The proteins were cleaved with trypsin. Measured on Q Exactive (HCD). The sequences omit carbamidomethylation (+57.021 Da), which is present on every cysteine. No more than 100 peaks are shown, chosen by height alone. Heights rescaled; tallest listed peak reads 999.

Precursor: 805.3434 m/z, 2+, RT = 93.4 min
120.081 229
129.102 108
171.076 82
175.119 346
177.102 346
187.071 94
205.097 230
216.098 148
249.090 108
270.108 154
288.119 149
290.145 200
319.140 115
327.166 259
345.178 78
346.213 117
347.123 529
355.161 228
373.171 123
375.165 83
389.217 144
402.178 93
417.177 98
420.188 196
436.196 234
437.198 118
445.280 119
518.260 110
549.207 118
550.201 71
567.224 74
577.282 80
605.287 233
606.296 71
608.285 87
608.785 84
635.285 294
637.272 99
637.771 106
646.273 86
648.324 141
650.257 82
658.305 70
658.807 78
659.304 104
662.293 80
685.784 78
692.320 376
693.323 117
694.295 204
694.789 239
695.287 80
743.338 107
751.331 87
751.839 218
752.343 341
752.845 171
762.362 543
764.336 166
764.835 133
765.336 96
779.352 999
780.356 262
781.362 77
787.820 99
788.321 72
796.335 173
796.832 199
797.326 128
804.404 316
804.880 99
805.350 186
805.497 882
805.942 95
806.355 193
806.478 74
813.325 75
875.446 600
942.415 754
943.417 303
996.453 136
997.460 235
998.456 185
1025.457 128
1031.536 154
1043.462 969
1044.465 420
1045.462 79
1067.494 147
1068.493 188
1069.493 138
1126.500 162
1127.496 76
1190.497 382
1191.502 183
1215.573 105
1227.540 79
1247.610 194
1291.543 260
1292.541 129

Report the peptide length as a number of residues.
Residues: 14.

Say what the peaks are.
ion	m/z
y1	175.119
y2	290.145
y3	389.217
y4	518.260
y5	605.287
y6	692.320
y7	779.352
y8	942.415
y9	1043.462
y10	1190.497
y11	1291.543
y11^2+	646.273
b2	205.097
b3	319.140
b4	420.188
b5	567.224
y9-H2O	1025.457
y10-CH4SO	1126.500
y11-CH4SO	1227.540
y11-H2O^2+	637.272
y12-H2O^2+	694.295
y12-NH3^2+	694.789
b4-H2O	402.178
b5-H2O	549.207
b5-NH3	550.201
b6-H2O	650.257
b7-H2O	813.325
a2	177.102
precursor-H2O^2+	796.335
precursor-NH3^2+	796.832
int. NT	216.098
int. TM(ox)	249.090
imm(F)	120.081
y11-H2O^2+ isotope	637.771
y6 isotope	693.323
y12-NH3^2+ isotope	695.287
y7 isotope	780.356
y7 2nd isotope	781.362
precursor-NH3^2+ isotope	797.326
y8 isotope	943.417
y9 isotope	1044.465
y9 2nd isotope	1045.462
y10-CH4SO isotope	1127.496
y10 isotope	1191.502
y11 isotope	1292.541

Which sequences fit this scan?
{"GFNTM(ox)TYSSSEVDR": "near certain"}

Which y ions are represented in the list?
y1, y2, y3, y4, y5, y6, y7, y8, y9, y10 and y11.

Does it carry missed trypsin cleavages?
None.

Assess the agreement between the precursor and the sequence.
Theoretical m/z = 805.3436, thus error = -0.2 ppm.